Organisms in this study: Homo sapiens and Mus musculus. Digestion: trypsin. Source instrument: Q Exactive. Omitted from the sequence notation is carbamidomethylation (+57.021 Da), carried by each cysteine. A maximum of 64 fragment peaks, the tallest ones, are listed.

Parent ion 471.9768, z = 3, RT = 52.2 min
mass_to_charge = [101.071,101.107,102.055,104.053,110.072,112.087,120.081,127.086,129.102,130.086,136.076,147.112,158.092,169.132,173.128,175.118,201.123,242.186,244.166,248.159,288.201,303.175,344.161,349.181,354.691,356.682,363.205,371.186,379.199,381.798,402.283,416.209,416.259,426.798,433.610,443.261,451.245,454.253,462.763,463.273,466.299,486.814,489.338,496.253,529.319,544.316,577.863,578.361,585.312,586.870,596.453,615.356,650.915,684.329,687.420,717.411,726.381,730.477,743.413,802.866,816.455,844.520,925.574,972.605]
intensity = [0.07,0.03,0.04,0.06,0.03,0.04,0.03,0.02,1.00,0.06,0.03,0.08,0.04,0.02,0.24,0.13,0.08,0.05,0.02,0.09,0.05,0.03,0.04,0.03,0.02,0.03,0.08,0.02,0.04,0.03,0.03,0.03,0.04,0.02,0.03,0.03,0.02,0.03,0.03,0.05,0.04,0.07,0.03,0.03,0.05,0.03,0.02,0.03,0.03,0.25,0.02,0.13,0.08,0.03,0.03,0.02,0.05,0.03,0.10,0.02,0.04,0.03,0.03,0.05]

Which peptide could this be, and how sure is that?
LKSIKNIQKITK
Certainty: confident

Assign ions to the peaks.
147.112 (y1+), 248.159 (y2+), 489.338 (y4+), 730.477 (y6+), 844.520 (y7+), 972.605 (y8+), 486.814 (y8++), 586.870 (y10++), 650.915 (y11++), 242.186 (b2+), 925.574 (b8+), 129.102 (y1-H2O+), 130.086 (y1-NH3+), 577.863 (y10-H2O++), 578.361 (y10-NH3++), 466.299 (prec-NH3+++), 443.261 (internal-SIKN), 101.071 (imm. Q), 101.107 (imm. K)
Another precursor seems to contribute: SLQAQLQR, charge 2, m/z 472.27; its peaks: 175.118 (y1+), 201.123 (b2+), 303.175 (y2+), 416.259 (y3+), 544.316 (y4+), 615.356 (y5+), 743.413 (y6+)